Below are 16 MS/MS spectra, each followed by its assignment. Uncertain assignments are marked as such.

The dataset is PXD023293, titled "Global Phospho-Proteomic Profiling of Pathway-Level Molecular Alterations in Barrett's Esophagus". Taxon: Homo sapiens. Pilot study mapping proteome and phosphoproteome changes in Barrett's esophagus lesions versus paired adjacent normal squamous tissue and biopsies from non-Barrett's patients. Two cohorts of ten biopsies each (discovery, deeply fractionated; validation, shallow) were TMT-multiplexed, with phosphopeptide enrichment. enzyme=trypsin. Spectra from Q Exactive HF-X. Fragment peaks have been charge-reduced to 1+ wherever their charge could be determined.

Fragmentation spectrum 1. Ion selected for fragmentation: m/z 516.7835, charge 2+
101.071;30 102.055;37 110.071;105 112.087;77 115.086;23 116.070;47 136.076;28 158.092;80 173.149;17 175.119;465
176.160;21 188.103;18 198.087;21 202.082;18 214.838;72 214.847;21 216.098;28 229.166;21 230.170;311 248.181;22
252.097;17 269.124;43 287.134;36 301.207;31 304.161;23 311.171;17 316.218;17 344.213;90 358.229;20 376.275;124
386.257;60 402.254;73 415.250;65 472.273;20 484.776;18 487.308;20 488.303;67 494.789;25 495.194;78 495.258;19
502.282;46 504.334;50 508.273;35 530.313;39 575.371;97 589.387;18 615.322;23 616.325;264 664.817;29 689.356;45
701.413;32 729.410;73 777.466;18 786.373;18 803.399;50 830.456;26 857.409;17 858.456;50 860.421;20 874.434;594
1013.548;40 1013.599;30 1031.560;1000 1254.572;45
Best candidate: (+229.16)-NASNLER
Conf.: fairly high
Modified residues: a TMT 6/10/11-plex tag on the N-terminus; Calculated mass: 1031.5563 Da; Precursor error: -3.7 ppm; Bond coverage: 6 of 6; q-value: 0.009; Order not shown by the fragments: none
Fragment matches: y1 = 175.12, y2 = 304.16, y6 = 689.36, b1 = 344.21, b2 = 415.25, b3 = 502.28, b4 = 616.33, b5 = 729.41, b6 = 858.46, y1-NH3 = 158.09, y2-NH3 = 287.13, a1 = 316.22, a5 = 701.41, a6 = 830.46, precursor-NH3²⁺ = 508.27, Imm-E = 102.06, Imm-R-NH3 = 112.09, cleaved tag = 230.17

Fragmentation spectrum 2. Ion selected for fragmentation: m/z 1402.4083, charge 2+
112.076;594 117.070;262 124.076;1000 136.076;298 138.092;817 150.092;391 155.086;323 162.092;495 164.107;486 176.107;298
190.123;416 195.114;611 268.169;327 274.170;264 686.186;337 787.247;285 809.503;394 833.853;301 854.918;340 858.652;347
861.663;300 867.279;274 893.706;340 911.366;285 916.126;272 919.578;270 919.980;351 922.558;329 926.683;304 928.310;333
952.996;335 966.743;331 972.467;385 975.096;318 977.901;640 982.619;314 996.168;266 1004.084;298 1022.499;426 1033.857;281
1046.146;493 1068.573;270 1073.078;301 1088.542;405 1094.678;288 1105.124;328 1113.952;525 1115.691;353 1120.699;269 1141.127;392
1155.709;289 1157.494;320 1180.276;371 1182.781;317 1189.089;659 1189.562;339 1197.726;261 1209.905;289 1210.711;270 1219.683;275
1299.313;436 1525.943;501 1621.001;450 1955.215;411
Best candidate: unidentified

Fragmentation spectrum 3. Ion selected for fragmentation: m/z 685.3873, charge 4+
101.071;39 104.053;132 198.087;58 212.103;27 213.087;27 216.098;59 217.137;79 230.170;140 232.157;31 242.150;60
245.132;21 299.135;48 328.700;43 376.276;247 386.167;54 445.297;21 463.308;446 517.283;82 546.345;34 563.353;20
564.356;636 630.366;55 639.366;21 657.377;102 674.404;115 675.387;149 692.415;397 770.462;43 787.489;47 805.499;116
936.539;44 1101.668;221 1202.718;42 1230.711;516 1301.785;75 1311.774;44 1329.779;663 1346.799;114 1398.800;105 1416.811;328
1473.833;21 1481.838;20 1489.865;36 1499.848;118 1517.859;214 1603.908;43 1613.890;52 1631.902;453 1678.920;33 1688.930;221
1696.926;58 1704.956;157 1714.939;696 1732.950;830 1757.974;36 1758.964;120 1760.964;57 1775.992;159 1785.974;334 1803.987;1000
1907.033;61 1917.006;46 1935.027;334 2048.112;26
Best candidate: unassigned

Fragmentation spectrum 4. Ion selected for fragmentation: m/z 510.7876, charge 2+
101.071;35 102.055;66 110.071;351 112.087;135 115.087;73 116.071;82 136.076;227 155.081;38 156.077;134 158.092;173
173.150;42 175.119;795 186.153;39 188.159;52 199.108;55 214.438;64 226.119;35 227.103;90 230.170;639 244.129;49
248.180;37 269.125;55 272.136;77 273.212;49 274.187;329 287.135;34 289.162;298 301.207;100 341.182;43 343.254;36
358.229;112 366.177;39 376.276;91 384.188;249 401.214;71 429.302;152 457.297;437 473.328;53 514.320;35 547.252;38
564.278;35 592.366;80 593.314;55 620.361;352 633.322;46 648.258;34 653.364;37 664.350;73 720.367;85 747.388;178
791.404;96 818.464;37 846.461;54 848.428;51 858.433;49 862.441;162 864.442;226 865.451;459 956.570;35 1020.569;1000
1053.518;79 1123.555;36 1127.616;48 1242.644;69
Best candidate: (+229.16)-AGVYPER
Conf.: low
Fragment matches: y1 = 175.12, y3 = 401.21, y4 = 564.28, y6 = 720.37, b1 = 301.21, b2 = 358.23, b3 = 457.30, b4 = 620.36, b6 = 846.46, y1-NH3 = 158.09, y2-NH3 = 287.14, y3-NH3 = 384.19, y4-NH3 = 547.25, a1 = 273.21, a3 = 429.30, a4 = 592.37, a6 = 818.46, precursor = 1020.57, Imm-E = 102.06, Imm-R-NH3 = 112.09, Imm-Y = 136.08, cleaved tag = 230.17

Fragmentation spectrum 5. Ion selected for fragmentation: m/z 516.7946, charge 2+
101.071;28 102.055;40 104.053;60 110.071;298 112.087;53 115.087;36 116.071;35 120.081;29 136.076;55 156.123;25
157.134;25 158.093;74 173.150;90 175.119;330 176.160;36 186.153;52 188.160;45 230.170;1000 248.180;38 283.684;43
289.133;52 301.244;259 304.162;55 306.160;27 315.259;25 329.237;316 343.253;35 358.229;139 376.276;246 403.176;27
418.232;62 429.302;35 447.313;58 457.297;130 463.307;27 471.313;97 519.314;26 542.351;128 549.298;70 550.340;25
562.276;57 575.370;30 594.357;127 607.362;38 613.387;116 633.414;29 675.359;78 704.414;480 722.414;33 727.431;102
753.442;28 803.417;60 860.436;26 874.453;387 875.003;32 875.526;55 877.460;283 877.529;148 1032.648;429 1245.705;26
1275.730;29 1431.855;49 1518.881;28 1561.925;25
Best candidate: (+229.16)-QIAANMR
Conf.: fairly high
Modified residues: a TMT 6/10/11-plex tag on the N-terminus; Calculated mass: 1031.5749 Da; Precursor error: -0.2 ppm; Bond coverage: 6 of 6; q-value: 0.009; Order not shown by the fragments: none
Fragment matches: y1 = 175.12, y2 = 306.16, y5 = 562.28, y6 = 675.36, b1 = 358.23, b2 = 471.31, b3 = 542.35, b4 = 613.39, b5 = 727.43, y1-NH3 = 158.09, y2-NH3 = 289.13, y3-NH3 = 403.18, Imm-Q = 101.07, Imm-M = 104.05, Imm-R-NH3 = 112.09, cleaved tag = 230.17

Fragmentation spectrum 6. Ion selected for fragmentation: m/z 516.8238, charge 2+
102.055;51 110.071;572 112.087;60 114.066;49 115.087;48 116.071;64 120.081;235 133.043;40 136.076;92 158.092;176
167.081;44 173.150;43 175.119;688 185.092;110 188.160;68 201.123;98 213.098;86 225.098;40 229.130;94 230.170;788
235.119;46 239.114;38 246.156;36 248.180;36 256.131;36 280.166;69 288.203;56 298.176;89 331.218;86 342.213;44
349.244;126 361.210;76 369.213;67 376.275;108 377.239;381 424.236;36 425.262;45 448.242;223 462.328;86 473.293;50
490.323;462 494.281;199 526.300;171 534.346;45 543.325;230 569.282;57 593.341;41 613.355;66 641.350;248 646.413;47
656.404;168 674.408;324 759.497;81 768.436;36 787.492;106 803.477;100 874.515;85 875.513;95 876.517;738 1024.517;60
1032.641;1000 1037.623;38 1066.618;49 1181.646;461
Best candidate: (+229.16)-FLPSLAR
Conf.: low
Fragment matches: y1 = 175.12, y2 = 246.16, y5 = 543.33, y6 = 656.40, b1 = 377.24, b2 = 490.32, b4 = 674.41, b5 = 787.49, y1-NH3 = 158.09, y2-NH3 = 229.13, y3-NH3 = 342.21, y5-NH3 = 526.30, a1 = 349.24, a2 = 462.33, a4 = 646.41, a5 = 759.50, precursor = 1032.64, LPS-H2O internal = 280.17, LPS internal = 298.18, PSLA internal = 369.21, Imm-R-NH3 = 112.09, Imm-F = 120.08, cleaved tag = 230.17

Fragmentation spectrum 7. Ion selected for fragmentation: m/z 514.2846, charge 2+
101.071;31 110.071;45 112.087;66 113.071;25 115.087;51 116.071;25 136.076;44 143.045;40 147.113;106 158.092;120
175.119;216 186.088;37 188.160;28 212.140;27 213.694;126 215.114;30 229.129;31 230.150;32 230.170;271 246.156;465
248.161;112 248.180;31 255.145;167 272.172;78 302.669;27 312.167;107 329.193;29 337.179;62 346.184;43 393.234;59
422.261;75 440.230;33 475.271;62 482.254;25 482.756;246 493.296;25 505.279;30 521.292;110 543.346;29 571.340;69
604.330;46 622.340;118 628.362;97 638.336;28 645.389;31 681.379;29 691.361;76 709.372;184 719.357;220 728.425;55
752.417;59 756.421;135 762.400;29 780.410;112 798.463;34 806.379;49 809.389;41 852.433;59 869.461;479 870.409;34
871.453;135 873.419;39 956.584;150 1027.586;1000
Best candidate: not identified

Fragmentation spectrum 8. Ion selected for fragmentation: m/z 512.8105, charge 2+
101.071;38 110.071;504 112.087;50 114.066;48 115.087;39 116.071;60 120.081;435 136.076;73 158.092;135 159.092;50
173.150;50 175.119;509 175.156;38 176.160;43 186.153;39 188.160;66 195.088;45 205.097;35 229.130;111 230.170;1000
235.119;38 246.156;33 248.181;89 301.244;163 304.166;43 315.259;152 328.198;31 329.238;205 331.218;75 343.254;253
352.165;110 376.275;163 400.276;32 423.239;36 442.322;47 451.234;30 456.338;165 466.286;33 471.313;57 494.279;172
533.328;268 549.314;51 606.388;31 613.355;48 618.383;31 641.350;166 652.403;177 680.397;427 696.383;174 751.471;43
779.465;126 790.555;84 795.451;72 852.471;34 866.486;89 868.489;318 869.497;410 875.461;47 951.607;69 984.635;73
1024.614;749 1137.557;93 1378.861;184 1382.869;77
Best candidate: (+229.16)-VFGFVAR
Conf.: fairly high
Modified residues: a TMT 6/10/11-plex tag on the N-terminus; Calculated mass: 1023.6068 Da; Precursor error: -0.4 ppm; Bond coverage: 6 of 6; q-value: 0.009; Order not shown by the fragments: none
Fragment matches: y1 = 175.12, y2 = 246.16, y5 = 549.31, y6 = 696.38, b1 = 329.24, b3 = 533.33, b4 = 680.40, b5 = 779.47, y1-NH3 = 158.09, y2-NH3 = 229.13, y3-NH3 = 328.20, a1 = 301.24, a4 = 652.40, a5 = 751.47, precursor = 1024.61, GFV internal = 304.17, FGF internal = 352.17, FGFV internal = 451.23, Imm-R-NH3 = 112.09, Imm-F = 120.08, cleaved tag = 230.17

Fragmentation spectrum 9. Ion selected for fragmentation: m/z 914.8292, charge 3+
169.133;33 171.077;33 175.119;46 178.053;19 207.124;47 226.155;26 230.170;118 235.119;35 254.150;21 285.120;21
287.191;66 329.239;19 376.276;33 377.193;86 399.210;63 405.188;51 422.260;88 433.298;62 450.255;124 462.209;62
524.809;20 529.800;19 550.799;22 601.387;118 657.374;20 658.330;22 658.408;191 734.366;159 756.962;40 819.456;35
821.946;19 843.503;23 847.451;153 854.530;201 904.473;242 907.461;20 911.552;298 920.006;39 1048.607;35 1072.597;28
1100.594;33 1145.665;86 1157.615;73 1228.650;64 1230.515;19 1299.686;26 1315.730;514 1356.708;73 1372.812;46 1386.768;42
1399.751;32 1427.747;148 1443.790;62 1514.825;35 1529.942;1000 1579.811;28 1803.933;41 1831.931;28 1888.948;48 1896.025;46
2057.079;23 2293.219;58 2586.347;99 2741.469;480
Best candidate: no confident match

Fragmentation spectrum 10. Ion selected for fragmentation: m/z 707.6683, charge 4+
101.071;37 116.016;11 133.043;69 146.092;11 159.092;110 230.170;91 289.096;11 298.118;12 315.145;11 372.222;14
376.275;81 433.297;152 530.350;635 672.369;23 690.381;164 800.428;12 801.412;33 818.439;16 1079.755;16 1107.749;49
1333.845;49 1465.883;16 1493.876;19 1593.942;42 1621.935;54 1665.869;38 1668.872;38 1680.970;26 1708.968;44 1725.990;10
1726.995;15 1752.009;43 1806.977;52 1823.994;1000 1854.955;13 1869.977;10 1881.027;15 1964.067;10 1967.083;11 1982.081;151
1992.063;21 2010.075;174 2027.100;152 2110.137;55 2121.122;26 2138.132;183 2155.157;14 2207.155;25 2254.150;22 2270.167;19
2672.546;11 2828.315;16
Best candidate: (+229.16)-YK(+229.16)PRQEQRK(+42.01)QNDIIPGK(+229.16)
Conf.: low
Fragment matches: y1 = 376.28, y2 = 433.30, y3 = 530.35, y13-H2O = 1806.98, y14-NH3 = 1964.07, Imm-Q = 101.07, cleaved tag = 230.17

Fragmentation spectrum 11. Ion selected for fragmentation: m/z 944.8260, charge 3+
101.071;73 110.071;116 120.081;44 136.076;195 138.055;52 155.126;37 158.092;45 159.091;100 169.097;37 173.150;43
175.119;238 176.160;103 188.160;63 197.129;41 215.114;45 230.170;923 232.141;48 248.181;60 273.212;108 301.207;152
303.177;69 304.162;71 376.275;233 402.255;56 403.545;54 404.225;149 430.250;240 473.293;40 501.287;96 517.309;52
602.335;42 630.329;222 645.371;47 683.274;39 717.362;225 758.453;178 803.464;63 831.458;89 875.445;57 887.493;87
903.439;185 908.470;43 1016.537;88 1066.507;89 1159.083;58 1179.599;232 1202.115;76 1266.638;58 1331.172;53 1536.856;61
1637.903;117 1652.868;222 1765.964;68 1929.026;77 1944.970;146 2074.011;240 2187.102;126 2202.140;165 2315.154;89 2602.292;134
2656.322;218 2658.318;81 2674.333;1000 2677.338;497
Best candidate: (+229.16)-AEAESWYQTK(+229.16)YEELQITAGR as its M+1 isotope
Conf.: fairly high
Modified residues: a TMT 6/10/11-plex tag on the N-terminus and a TMT 6/10/11-plex tag on K10; Calculated mass: 2830.4543 Da; Bond coverage: 19 of 19; Order not shown by the fragments: none
Fragment matches: y1 = 175.12, y2 = 232.14, y3 = 303.18, y4 = 404.23, y5 = 517.31, y6 = 645.37, y7 = 758.45, y8 = 887.49, y9 = 1016.54, y10 = 1179.60, y11 = 1536.86, y12 = 1637.90, y13 = 1765.96, y14 = 1929.03, y16 = 2202.14, b1 = 301.21, b2 = 430.25, b3 = 501.29, b4 = 630.33, b5 = 717.36, b6 = 903.44, b7 = 1066.51, b10 = 1652.87, b11²⁺ = 908.47, b12 = 1944.97, b13 = 2074.01, b14 = 2187.10, b15 = 2315.15, y1-NH3 = 158.09, y2-NH3 = 215.11, a1 = 273.21, a2 = 402.26, a3 = 473.29, a4 = 602.34, a6 = 875.45, Imm-Q = 101.07, Imm-Y = 136.08, Imm-W = 159.09, cleaved tag = 230.17

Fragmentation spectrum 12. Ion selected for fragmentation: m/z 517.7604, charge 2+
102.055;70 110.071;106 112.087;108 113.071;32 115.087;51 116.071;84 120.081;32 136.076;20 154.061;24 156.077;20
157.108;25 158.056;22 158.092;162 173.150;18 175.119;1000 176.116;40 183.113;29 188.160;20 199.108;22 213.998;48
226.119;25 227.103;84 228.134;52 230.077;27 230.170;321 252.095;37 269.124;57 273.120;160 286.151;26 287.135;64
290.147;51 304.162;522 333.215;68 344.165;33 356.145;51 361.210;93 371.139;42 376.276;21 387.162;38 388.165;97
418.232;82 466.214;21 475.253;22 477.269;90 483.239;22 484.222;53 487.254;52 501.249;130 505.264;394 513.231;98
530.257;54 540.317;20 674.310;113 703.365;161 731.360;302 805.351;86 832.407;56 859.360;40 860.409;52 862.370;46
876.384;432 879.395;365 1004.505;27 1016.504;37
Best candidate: (+229.16)-MGSPEER
Conf.: low
Fragment matches: y1 = 175.12, y2 = 304.16, y4 = 530.26, y6 = 674.31, b1 = 361.21, b2 = 418.23, b3 = 505.26, b5 = 731.36, b6 = 860.41, y1-H2O = 157.11, y1-NH3 = 158.09, y2-H2O = 286.15, y2-NH3 = 287.14, y4-NH3 = 513.23, b3-H2O = 487.25, a1 = 333.22, a3 = 477.27, a5 = 703.37, a6 = 832.41, PE-CO internal = 199.11, PE internal = 227.10, PEE internal = 356.15, Imm-E = 102.06, Imm-R-NH3 = 112.09, cleaved tag = 230.17

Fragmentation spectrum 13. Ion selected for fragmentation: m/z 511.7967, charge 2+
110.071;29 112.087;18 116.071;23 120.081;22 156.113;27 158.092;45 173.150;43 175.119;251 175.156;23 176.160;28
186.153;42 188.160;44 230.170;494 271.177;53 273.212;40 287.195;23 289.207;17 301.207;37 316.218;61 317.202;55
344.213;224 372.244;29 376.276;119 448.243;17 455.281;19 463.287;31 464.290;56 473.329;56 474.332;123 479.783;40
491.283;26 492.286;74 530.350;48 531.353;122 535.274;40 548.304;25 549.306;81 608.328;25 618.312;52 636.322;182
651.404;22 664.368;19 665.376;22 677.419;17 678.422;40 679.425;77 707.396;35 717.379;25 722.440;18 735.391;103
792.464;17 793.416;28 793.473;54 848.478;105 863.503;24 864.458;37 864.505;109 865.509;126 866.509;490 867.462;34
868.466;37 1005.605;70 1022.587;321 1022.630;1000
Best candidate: (+229.16)-SMSTVIR
Conf.: medium
Fragment matches: y1 = 175.12, b1 = 317.20, b2 = 448.24, b3 = 535.27, b4 = 636.32, b5 = 735.39, b6 = 848.48, y1-NH3 = 158.09, y2-NH3 = 271.18, b4-H2O = 618.31, b5-H2O = 717.38, a1 = 289.21, a4 = 608.33, a5 = 707.40, precursor = 1022.59, Imm-R-NH3 = 112.09, cleaved tag = 230.17

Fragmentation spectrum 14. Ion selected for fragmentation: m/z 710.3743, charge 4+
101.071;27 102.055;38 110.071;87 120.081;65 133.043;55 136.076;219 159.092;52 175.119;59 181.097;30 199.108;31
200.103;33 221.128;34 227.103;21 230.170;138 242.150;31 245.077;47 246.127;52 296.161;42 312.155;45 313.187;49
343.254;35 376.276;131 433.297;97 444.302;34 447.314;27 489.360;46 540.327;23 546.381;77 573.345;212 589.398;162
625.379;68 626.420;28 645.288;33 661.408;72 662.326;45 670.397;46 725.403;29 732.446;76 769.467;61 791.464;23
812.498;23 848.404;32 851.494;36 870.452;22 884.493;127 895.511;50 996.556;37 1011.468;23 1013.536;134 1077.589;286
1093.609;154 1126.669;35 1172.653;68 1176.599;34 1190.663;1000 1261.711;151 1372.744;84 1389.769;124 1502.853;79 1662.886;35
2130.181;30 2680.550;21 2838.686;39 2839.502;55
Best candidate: (+229.16)-AVREDAGTYMC(+57.02)VAQNPAGTALGK(+229.16)
Conf.: very low
Alternatives: (+229.16)-LVLPSPC(+57.02)PQPLAFSSVETMEGPPR, very low
More than one sequence is compatible with the scan.
Fragment matches for the first candidate: y1 = 376.28, y2 = 433.30, y3 = 546.38, b10²⁺ = 662.33, Imm-Q = 101.07, Imm-E = 102.06, Imm-C(cam) = 133.04, Imm-Y = 136.08, cleaved tag = 230.17

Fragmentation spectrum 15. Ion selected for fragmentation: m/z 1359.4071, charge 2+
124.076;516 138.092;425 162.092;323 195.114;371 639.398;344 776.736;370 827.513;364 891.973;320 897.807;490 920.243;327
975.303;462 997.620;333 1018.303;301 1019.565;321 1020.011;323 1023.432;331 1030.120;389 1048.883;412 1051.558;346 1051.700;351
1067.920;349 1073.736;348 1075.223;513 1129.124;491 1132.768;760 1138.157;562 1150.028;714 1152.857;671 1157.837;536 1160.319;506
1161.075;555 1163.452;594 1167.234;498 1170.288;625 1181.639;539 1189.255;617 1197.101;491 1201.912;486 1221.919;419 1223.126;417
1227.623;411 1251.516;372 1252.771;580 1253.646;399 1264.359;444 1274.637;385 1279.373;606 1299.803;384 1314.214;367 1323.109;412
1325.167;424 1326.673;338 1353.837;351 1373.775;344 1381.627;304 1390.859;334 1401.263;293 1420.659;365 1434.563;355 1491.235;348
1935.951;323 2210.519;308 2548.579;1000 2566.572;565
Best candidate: no peptide assigned

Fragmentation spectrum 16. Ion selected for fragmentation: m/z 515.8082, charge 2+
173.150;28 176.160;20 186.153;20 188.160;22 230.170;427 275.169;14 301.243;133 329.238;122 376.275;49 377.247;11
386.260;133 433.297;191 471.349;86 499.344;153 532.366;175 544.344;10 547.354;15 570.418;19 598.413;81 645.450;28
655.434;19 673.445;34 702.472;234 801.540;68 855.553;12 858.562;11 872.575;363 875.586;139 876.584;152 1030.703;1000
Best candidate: (+42.01)-AAAGVVSGK(+229.16)
Conf.: low
Fragment matches: y1 = 376.28, y2 = 433.30, cleaved tag = 230.17